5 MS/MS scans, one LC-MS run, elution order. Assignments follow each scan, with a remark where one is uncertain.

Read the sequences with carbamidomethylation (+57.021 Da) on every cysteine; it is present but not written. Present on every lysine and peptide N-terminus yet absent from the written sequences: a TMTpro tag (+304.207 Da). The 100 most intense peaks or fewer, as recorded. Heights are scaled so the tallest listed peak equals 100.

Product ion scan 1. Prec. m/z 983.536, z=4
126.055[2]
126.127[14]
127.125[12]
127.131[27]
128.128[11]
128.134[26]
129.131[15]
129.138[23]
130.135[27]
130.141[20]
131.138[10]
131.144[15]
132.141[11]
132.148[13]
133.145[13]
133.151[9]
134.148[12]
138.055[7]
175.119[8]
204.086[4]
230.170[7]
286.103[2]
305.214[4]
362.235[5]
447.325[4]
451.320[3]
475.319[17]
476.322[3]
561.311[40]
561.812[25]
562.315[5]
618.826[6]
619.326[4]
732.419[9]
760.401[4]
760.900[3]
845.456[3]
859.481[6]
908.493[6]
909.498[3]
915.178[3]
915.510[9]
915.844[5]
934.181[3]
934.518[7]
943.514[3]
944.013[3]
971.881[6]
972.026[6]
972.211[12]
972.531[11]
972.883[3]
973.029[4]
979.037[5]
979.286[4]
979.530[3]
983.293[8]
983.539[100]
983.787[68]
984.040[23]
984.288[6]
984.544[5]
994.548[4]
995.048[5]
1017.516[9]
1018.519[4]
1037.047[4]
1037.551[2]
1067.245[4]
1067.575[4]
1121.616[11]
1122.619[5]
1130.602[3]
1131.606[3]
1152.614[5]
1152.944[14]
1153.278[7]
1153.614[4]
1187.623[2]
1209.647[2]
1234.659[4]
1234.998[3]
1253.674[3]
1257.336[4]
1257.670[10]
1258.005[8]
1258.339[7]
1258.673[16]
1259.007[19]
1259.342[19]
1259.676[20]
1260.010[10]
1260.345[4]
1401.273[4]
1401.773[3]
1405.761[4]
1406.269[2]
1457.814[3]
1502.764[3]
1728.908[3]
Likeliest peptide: GLP[Oxidation]GSP[Oxidation]GNIGP[Oxidation]AGKEGPVGLP[Oxidation]GIDGRP[Oxidation]GPIGPAGAR
Confidence in the match: long shot
Other possibilities: nothing close
Observed mass: 3930.115 Da
Labelled peaks: precursor++++ 983.54; precursor++++ iso1 983.79; y12++ 561.31; reporter 127.13; reporter 130.14; reporter 128.13; y12++ iso1 561.81; precursor++++ iso2 984.04; reporter 129.14; reporter 130.14; b2+ 475.32; reporter 129.13; reporter 131.14; reporter 126.13; y34+++ 1152.94; reporter 133.15; reporter 132.15; reporter 134.15; reporter 127.13; y28+++ 972.53; reporter 128.13; reporter 132.14; y12+ 1121.62; reporter 131.14; b5+ 732.42; reporter 133.15; y1+ 175.12; y34+++ iso1 1153.28; y20-H2O++ 934.52; y10+ 908.49; y21++ 972.03; precursor++++ iso3 984.29; y13++ 618.83; y12++ iso2 562.32; b1+ 362.24; b15++ 995.05; y12+ iso1 1122.62; precursor-H2O++++ 979.04; y31+++ 1067.25; precursor-NH3++++ 979.29; y31+++ iso1 1067.58; b24++ 1405.76; a2+ 447.33; y34+++ iso2 1153.61; y16++ 760.40; intact tag 305.21; y13++ iso1 619.33; y34++ 1728.91; y16-NH3+ 1502.76; b2+ iso1 476.32; y20++ iso1 944.01; precursor-NH3++++ iso1 979.53; y16++ iso1 760.90; y20++ 943.51; y10+ iso1 909.50; b24++ iso1 1406.27

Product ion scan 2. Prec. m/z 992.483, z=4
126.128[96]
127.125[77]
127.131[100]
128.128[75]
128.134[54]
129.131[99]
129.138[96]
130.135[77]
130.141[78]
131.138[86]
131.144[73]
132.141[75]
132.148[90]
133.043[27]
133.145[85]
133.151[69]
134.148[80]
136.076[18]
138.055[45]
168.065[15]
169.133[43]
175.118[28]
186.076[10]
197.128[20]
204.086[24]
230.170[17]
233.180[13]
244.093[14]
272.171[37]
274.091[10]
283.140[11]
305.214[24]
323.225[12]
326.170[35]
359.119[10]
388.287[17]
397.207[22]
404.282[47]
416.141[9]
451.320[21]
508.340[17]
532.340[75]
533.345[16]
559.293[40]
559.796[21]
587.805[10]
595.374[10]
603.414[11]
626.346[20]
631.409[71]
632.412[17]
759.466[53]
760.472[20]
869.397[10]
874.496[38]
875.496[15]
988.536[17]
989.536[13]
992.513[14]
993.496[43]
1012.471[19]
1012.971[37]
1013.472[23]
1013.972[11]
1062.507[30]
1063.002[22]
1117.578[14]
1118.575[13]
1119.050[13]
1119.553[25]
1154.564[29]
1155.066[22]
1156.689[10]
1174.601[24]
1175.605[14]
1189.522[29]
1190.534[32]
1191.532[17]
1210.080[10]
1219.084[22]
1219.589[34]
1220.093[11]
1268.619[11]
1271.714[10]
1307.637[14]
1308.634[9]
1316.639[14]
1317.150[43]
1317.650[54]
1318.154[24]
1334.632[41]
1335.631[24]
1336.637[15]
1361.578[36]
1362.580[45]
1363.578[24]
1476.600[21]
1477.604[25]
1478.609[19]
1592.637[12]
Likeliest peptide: VQVQDNEGCPVEALVKDNGN[Deamidated]GTYSCSYVPR as its M+2 isotope
Confidence in the match: very likely
Other possibilities: nothing close
Theoretical neutral mass: 3963.9228 Da
Matched intensity: 69%
Bond coverage: 13 of 29
Observed mass: 3965.903 Da (M+2 peak)
Labelled peaks: reporter 127.13; reporter 129.13; reporter 126.13; reporter 129.14; reporter 132.15; reporter 131.14; reporter 133.15; reporter 134.15; reporter 130.14; reporter 127.13; reporter 130.14; reporter 128.13; b2+ 532.34; reporter 132.14; reporter 131.14; b3+ 631.41; reporter 133.15; reporter 128.13; b4+ 759.47; b1+ 404.28; y12+ iso1 1362.58; b9+ 1334.63; b5+ 874.50; y2+ 272.17; y12+ 1361.58; internal-PVE 326.17; y10+ iso1 1190.53; y10+ 1189.52; y1+ 175.12; imm C(cam) 133.04; b9+ iso1 1335.63; intact tag 305.21; y12+ iso2 1363.58; b8+ 1174.60; internal-PVEA 397.21; b4+ iso1 760.47; imm Y 136.08; b6+ 988.54; b3+ iso1 632.41; y10+ iso2 1191.53; b2+ iso1 533.35; b5+ iso1 875.50; b9+ iso2 1336.64; b8+ iso1 1175.61; b7+ 1117.58; y21-NH3++ 1307.64; b6+ iso1 989.54; b7+ iso1 1118.58; a3+ 603.41; internal-DNE 359.12; internal-DNEG 416.14

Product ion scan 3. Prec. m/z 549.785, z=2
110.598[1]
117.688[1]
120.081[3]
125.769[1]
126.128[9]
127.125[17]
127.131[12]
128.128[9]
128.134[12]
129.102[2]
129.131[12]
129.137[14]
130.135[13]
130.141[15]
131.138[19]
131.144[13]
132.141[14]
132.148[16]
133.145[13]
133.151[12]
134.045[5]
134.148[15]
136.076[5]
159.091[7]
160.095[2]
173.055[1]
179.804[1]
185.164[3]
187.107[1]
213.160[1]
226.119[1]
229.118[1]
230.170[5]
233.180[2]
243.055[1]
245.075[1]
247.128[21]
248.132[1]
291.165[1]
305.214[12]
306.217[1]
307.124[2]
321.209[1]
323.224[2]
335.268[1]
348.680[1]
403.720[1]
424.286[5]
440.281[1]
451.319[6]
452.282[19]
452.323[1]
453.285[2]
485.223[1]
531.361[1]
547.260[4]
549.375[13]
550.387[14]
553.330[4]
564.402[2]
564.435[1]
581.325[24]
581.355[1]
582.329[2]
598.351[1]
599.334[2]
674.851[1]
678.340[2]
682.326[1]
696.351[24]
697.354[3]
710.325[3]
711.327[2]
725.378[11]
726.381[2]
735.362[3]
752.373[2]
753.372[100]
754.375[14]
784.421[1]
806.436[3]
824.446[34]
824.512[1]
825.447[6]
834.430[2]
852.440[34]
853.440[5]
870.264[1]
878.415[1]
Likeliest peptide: FEDGVLD
Confidence in the match: very likely
Other possibilities: nothing close
Theoretical neutral mass: 1097.5565 Da
Matched intensity: 84%
Bond coverage: 5 of 6
Observed mass: 1097.555 Da
Labelled peaks: b4+ 753.37; a5+ 824.45; b5+ 852.44; b3+ 696.35; b2+ 581.33; y2+ 247.13; reporter 131.14; b1+ 452.28; reporter 127.13; reporter 132.15; reporter 130.14; reporter 134.15; reporter 129.14; b4+ iso1 754.38; reporter 132.14; reporter 131.14; reporter 133.15; reporter 130.14; reporter 127.13; reporter 128.13; reporter 133.15; intact tag 305.21; reporter 129.13; a4+ 725.38; reporter 128.13; reporter 126.13; a5+ iso1 825.45; a1+ 424.29; b5+ iso1 853.44; a2+ 553.33; internal-VL-CO 185.16; b3+ iso1 697.35; b4-H2O+ 735.36; imm F 120.08; b2+ iso1 582.33; b3-H2O+ 678.34; b5-H2O+ 834.43; a4+ iso1 726.38; b1+ iso1 453.29; internal-ED 245.08; y2+ iso1 248.13; intact tag iso1 306.22; internal-VL 213.16; internal-DG 173.06; y2-H2O+ 229.12

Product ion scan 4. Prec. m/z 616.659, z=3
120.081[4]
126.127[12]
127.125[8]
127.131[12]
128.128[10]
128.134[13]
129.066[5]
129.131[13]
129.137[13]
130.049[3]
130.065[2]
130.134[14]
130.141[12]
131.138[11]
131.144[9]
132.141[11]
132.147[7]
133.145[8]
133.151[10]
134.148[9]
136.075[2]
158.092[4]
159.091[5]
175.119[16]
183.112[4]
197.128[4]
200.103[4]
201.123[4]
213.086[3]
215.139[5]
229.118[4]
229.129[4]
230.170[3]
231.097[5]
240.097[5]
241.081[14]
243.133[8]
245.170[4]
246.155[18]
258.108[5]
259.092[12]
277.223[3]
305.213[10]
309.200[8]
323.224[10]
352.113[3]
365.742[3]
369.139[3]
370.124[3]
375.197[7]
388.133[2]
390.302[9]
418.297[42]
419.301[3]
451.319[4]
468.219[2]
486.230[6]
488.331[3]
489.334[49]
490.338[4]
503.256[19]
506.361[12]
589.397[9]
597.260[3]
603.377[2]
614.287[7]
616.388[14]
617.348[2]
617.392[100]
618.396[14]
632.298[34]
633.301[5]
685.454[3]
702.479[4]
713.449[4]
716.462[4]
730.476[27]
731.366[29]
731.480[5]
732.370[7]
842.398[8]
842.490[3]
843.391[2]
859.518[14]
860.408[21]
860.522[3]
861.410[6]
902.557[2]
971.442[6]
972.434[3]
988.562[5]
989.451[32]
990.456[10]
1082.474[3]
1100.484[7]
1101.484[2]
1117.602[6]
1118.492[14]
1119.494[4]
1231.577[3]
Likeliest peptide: IAQLEEQ[Deamidated]VEQEAR
Confidence in the match: near certain
Other possibilities: nothing close
Theoretical neutral mass: 1846.9597 Da
Matched intensity: 74%
Bond coverage: 12 of 12
Observed mass: 1846.955 Da
Labelled peaks: b2+ 489.33; b1+ 418.30; y5+ 632.30; y8+ 989.45; y6+ 731.37; b4+ 730.48; y7+ 860.41; y4+ 503.26; y2+ 246.16; y1+ 175.12; y9+ 1118.49; internal-EE-H2O 241.08; reporter 130.13; b5+ 859.52; reporter 128.13; reporter 129.14; reporter 129.13; internal-EE 259.09; reporter 127.13; reporter 126.13; reporter 130.14; reporter 132.14; reporter 131.14; y8+ iso1 990.46; reporter 128.13; reporter 133.15; intact tag 305.21; reporter 131.14; a1+ 390.30; a3+ 589.40; reporter 134.15; y7-H2O+ 842.40; reporter 133.15; internal-LE 243.13; reporter 127.13; y9-H2O+ 1100.48; reporter 132.15; y3+ 375.20; y5-H2O+ 614.29; y6+ iso1 732.37; y8-H2O+ 971.44; y7+ iso1 861.41; b7+ 1117.60; y4-NH3+ 486.23; b6+ 988.56; b4+ iso1 731.48; internal-EQ 258.11; y5+ iso1 633.30; internal-EE-CO 231.10; internal-EQ-H2O 240.10; internal-LE-CO 215.14; b2+ iso1 490.34; a4+ 702.48; internal-Q[Deamidated]V-CO 201.12; internal-Q[Deamidated]V 229.12; y1-NH3+ 158.09; y9+ iso1 1119.49; y2-NH3+ 229.13; internal-AQ 200.10; b4-NH3+ 713.45; y10+ 1231.58; b5+ iso1 860.52; b1+ iso1 419.30; internal-EEQ[Deamidated]-H2O 370.12; b5-NH3+ 842.49; internal-EEQ[Deamidated] 388.13; y9-H2O+ iso1 1101.48

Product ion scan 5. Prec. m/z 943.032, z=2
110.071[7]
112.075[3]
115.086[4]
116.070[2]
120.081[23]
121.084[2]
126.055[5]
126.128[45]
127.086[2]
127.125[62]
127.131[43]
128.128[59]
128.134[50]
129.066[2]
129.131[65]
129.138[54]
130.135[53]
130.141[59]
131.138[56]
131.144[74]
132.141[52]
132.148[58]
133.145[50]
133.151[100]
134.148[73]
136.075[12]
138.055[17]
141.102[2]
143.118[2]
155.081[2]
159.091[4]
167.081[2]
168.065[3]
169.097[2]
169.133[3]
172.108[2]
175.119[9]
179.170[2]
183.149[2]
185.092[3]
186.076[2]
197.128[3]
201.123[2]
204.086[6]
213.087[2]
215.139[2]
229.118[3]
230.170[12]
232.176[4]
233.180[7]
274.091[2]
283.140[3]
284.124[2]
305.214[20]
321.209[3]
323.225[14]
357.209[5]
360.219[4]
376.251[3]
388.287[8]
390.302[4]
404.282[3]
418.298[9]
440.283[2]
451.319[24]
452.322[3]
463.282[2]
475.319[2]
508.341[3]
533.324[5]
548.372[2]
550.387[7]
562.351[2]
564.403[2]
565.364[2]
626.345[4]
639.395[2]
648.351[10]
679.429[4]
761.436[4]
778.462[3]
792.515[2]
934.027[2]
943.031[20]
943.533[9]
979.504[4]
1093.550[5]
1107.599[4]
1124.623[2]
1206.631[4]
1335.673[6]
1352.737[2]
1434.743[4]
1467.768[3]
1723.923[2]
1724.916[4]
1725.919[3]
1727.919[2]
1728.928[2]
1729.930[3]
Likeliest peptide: IDDIW[Dioxidation]NLEVK
Confidence in the match: very likely
Other possibilities: nothing close
Theoretical neutral mass: 1884.0490 Da
Matched intensity: 82%
Bond coverage: 9 of 9
Observed mass: 1884.049 Da
Labelled peaks: reporter 133.15; reporter 131.14; reporter 134.15; reporter 129.13; reporter 127.13; reporter 128.13; reporter 130.14; reporter 132.15; reporter 131.14; reporter 129.14; reporter 130.14; reporter 132.14; reporter 128.13; reporter 133.15; reporter 126.13; reporter 127.13; y1+ 451.32; precursor++ 943.03; intact tag 305.21; b3+ 648.35; precursor++ iso1 943.53; b1+ 418.30; y2+ 550.39; b8+ 1335.67; b2+ 533.32; b6+ 1093.55; b9+ 1434.74; imm W 159.09; a1+ 390.30; b7+ 1206.63; b5+ 979.50; b4+ 761.44; y3+ 679.43; y6-NH3+ 1107.60; y1+ iso1 452.32; y9+ 1467.77; y4+ 792.52; y6+ 1124.62; y8+ 1352.74; precursor-H2O++ 934.03

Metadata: Sampled organism(s): Homo sapiens. Cleaved with trypsin. Fragmentation by HCD; spectra measured on Orbitrap Exploris 480.